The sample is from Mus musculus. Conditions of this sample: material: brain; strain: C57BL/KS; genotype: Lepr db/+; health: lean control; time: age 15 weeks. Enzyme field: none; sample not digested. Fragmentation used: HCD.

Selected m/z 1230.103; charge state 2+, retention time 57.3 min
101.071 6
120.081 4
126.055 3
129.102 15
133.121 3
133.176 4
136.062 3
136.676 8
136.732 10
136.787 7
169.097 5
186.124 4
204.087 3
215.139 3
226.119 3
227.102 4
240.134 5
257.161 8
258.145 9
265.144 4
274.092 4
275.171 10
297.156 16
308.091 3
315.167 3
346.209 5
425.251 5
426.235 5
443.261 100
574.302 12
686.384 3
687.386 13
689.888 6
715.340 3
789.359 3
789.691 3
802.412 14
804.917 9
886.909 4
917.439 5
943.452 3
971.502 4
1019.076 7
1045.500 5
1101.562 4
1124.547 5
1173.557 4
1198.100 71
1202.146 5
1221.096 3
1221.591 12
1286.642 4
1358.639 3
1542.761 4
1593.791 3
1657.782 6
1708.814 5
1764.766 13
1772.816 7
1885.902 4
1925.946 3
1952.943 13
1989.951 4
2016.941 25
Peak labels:
y2: 275.171
y3: 346.209
y4: 443.261
y5: 574.302
y6: 687.386
y7: 802.412
y8: 917.439
y10: 1101.562
y12: 1286.642
b8: 1045.500
b9: 1173.557
b11: 1358.639
b12²⁺: 715.340
b13: 1542.761
b14: 1657.782
b15: 1772.816
b15²⁺: 886.909
b16: 1885.902
b16²⁺: 943.452
b17: 2016.941
y1-H2O: 129.102
y2-H2O: 257.161
y2-NH3: 258.145
y4-H2O: 425.251
y4-NH3: 426.235
b14-CH4SO: 1593.791
b15-CH4SO: 1708.814
b17-CH4SO: 1952.943
a2: 215.139
parent-CH4SO²⁺: 1198.100
parent-H2O²⁺: 1221.096
parent-NH3²⁺: 1221.591
int. PA: 169.097
int. PAQ: 297.156
Q immonium: 101.071
Best hit: IEM[Oxidation]EQRLEQGQAIDDLMPAQK
Reliability: 99%
Alternative assignments: none
Modifications: oxidation on M3
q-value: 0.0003
Protein: Creatine kinase B-type (Ckb, Q04447)
Protein positions: 361-381
Observed mass: 2458.191 Da
Residues whose order the peaks leave open: I1-E8, G10-Q11, Q20-K21